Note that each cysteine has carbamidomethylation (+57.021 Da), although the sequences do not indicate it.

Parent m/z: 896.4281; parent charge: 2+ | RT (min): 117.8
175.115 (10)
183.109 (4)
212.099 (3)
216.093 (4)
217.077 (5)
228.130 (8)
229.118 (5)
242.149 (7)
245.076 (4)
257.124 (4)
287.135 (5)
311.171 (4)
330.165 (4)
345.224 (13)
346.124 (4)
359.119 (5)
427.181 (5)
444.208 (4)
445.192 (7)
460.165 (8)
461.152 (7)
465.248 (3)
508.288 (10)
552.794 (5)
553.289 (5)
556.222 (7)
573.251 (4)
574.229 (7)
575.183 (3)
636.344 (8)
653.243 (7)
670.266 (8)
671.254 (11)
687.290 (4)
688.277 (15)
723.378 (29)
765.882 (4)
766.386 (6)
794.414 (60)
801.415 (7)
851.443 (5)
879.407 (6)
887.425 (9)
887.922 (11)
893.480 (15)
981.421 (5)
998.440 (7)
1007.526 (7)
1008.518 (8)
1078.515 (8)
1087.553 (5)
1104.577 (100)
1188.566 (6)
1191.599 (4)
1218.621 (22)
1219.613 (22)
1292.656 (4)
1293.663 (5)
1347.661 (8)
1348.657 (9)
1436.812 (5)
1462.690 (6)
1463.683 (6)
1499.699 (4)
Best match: LN[+0.9840]TDENPNVASQYGIR, confident, 98%
Modifications: deamidation on N2 | Formula: C75H118N22O29 | Theoretical neutral mass: 1790.8435 Da | Precursor error: -1.0 ppm | Share of listed intensity explained: 72% | Backbone bonds with an ion: 12 of 15 | Precursor neutral mass: 1790.842 Da
Fragment assignments:
229.118  b2
245.076  int DE
287.135  int ASQ
311.171  int PNV
330.165  b3
345.224  y3
346.124  int TDE
359.119  int DEN
427.181  b4-18
445.192  b4
460.165  int TDEN
461.152  int N[+0.9840]TDE
508.288  y4
552.794  y10^2
556.222  b5-18
574.229  b5
636.344  y5
670.266  b6-18
671.254  b6-17
688.277  b6
723.378  y6
794.414  y7
887.425  p-18^2
887.922  p-17^2
893.480  y8
981.421  b9-17
998.440  b9
1007.526  y9
1087.553  y10-17
1104.577  y10
1218.621  y11
1347.661  y12
1348.657  y12 M+1
1462.690  y13
1463.683  y13 M+1

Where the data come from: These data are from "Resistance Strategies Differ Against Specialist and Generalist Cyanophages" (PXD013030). Sample details: organism: Synechococcus; treatment: cyanophage infection. Enzymatic digestion was performed using trypsin. These are HCD spectra acquired on Q Exactive.